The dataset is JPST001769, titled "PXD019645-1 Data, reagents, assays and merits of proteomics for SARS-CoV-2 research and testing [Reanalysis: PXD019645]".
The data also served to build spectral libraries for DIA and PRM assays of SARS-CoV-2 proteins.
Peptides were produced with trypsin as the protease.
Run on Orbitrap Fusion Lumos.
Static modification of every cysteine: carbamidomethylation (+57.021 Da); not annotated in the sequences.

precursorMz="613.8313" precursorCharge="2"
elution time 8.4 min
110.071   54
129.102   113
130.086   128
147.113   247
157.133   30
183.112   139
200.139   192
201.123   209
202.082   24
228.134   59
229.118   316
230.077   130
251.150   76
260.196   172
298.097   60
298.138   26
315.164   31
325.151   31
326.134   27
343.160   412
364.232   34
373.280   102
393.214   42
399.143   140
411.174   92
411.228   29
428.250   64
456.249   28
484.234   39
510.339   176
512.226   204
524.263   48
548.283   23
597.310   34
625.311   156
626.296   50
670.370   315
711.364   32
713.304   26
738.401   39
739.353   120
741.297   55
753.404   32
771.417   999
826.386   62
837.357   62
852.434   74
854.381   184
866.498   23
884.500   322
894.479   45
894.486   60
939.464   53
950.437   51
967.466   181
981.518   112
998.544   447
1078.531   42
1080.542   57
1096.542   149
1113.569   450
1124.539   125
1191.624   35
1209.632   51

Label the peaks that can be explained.
147.113 y1 +K, 260.196 y2 +L, 373.280 y3 +L, 510.339 y4 +H, 670.370 y5 +C, 771.417 y6 +T, 884.500 y7 +L, 998.544 y8 +N, 1113.569 y9 +D, 229.118 b2 +LD, 343.160 b3 +N, 456.249 b4 +L, 854.381 b7 +TCH, 967.466 b8 +L, 484.234 b8^2, 1080.542 b9 +L, 129.102 y1-18, 130.086 y1-17, 753.404 y6-18, 866.498 y7-18, 981.518 y8-17, 1096.542 y9-17, 548.283 y9-18^2, 325.151 b3-18, 326.134 b3-17, 837.357 b7-17, 950.437 b8-17, 201.123 a2, 315.164 a3, 428.250 a4, 826.386 a7, 939.464 a8, 200.139 internal-NL-28, 202.082 internal-DN-28, 228.134 internal-NL, 230.077 internal-DN, 251.150 internal-HL, 298.097 internal-CH, 364.232 internal-HLL, 399.143 internal-TCH, 512.226 internal-LTCH, 524.263 internal-CHLL, 110.071 imm H

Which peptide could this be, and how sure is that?
  LDNLTCHLLK [0.99]